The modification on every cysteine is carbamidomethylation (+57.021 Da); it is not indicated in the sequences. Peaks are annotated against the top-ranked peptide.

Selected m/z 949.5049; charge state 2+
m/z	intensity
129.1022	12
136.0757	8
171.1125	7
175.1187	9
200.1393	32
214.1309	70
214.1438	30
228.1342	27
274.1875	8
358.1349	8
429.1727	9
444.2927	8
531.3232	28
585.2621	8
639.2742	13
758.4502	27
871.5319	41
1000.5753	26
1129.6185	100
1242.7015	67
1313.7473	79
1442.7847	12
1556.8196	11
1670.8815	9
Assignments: y1 = 175.1187 | y11 = 1242.7015 | y12 = 1313.7473 | y13 = 1442.7847 | y14 = 1556.8196 | y15 = 1670.8815 | b2 = 228.1342 | b5 = 585.2621 | b6-NH3 = 639.2742 | a2 = 200.1393 | internal AV = 171.1125 | internal NNE = 358.1349 | internal NNEA = 429.1727
Best hit: NLNNEAVEELNLSGIIR, probability 0.90
Mods: none; Chemical formula: C80H136N24O29; Theoretical neutral mass: 1896.9905 Da; Share of listed intensity explained: 45%; Backbone bonds with an ion: 6 of 16; Neutral mass: 1896.995 Da

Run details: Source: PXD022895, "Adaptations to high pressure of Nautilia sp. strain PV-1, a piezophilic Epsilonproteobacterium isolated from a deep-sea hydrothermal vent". Sample species: Nautilia sp. PV-1. Cells lysed in Laemmli buffer with sonication and urea, SDS-PAGE gel bands trypsin-digested, peptides desalted on a precolumn and separated on a 75 µm nano column; label-free spectral counting on Q Exactive HF with nanoelectrospray. Recorded for this sample: strain: PV-1; material: cells; genome: NZ_CP026530. Enzymatic digestion was performed using trypsin. Mass spectrometer used: Q Exactive HF.